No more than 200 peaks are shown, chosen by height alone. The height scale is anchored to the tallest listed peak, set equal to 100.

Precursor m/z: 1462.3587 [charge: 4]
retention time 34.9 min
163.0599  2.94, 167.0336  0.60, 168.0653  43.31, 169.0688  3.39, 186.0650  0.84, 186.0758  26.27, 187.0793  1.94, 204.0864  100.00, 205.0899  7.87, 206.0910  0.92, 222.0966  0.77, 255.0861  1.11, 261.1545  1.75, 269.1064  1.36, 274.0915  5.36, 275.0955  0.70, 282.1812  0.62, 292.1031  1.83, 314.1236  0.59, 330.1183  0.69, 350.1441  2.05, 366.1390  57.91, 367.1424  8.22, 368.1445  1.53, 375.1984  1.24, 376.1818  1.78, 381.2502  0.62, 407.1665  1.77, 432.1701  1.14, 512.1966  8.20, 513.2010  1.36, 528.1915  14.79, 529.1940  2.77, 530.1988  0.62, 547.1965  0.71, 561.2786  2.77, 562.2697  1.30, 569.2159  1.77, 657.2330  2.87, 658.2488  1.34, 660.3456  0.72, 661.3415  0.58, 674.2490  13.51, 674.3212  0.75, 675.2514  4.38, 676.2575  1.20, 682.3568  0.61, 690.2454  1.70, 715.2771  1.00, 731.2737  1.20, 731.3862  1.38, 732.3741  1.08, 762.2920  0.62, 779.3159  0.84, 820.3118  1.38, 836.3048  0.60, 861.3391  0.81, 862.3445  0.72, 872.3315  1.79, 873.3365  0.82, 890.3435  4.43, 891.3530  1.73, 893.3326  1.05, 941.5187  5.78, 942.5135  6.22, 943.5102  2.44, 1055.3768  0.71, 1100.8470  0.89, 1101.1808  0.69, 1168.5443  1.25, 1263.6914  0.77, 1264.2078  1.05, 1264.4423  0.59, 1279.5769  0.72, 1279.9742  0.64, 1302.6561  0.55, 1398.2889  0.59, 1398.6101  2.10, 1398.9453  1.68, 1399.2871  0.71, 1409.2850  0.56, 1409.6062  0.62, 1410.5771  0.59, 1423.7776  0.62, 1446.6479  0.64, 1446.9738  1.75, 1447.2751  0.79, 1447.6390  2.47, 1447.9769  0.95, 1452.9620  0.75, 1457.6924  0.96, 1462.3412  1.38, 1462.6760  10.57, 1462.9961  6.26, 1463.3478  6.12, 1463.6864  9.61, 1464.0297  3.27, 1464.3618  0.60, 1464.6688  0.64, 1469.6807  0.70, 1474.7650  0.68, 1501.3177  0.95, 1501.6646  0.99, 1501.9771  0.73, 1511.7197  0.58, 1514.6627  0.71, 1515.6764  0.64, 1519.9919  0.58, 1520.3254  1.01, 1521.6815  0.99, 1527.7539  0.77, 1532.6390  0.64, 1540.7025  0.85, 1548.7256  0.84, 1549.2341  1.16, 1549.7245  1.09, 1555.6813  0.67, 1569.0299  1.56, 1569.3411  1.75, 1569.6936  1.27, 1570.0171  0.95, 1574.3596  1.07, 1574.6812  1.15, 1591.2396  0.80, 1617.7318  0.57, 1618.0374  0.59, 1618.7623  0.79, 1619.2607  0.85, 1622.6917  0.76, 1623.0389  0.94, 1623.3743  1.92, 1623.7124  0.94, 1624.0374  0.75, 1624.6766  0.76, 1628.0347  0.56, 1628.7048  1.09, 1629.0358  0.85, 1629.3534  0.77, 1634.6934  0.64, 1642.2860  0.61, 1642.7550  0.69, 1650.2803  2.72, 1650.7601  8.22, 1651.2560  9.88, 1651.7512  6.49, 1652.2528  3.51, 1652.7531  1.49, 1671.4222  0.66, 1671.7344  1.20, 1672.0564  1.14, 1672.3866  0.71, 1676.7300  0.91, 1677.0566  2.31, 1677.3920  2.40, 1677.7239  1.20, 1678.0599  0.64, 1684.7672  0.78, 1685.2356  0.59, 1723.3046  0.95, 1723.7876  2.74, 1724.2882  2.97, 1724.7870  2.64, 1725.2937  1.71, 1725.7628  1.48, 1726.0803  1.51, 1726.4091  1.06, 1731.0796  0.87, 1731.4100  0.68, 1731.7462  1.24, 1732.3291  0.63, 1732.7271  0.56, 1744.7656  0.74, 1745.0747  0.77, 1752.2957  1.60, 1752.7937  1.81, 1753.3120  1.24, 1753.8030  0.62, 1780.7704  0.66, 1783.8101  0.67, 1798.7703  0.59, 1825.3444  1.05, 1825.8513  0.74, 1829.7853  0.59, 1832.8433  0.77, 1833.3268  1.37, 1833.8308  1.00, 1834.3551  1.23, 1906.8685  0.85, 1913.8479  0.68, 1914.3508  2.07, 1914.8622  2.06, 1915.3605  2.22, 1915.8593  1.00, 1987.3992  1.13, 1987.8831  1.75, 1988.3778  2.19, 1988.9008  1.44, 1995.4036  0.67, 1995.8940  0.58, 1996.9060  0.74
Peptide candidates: unidentified
Neutral mass: 5845.406 Da

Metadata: Peptides were produced with trypsin as the protease. The fragments were produced by HCD.